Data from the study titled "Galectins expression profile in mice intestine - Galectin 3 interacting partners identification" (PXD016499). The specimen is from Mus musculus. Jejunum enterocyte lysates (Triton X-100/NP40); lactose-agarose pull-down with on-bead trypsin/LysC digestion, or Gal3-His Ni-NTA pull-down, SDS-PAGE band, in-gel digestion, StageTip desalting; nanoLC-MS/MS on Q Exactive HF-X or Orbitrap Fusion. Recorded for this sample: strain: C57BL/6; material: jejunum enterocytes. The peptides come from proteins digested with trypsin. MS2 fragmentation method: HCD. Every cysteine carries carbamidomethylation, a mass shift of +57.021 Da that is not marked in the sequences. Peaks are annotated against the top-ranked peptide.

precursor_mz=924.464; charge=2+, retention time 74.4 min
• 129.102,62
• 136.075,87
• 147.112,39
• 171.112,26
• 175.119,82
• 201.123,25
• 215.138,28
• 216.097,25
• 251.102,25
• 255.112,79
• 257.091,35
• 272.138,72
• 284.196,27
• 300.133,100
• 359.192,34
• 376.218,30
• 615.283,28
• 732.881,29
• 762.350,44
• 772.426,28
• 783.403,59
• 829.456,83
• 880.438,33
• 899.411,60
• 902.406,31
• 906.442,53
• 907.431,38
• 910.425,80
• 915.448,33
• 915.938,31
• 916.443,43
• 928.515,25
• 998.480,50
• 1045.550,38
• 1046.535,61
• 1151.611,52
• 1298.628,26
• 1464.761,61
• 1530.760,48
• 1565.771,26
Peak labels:
y1 +K: 147.112
y3 +QT: 376.218
y6 +PWI: 772.426
y7 +G: 829.456
y8 +V: 928.515
y1-18: 129.102
y3-17: 359.192
precursor-18(2+): 915.448
precursor-17(2+): 915.938
precursor-17(2+) 13C: 916.443
Matches:
1. [Delta:H(2)C(2)]-QFASQANM[Oxidation]VGPWIQTK: 0.35
Neutral mass: 1846.913 Da